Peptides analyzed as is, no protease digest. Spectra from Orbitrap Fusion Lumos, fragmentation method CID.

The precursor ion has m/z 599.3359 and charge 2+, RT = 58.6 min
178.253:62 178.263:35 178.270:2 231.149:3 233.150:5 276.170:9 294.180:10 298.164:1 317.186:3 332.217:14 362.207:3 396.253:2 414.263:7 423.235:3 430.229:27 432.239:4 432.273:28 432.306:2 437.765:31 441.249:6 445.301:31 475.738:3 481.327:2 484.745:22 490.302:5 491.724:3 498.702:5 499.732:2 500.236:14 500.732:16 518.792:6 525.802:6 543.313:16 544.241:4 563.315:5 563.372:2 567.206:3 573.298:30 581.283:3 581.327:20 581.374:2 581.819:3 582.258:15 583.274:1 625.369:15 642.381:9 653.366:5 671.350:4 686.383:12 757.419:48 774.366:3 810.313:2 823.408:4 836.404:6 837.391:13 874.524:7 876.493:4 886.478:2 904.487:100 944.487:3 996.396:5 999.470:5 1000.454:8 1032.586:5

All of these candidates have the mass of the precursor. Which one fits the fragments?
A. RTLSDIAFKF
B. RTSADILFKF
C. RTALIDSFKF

Answer: A, RTLSDIAFKF.

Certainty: 99%
Annotation: 276.170 -> y2-H2O+, 294.180 -> y2+, 441.249 -> y3+, 573.298 -> b5+, 625.369 -> y5+, 686.383 -> b6+, 757.419 -> b7+, 876.493 -> a8+, 886.478 -> b8-H2O+, 904.487 -> b8+, 1032.586 -> b9+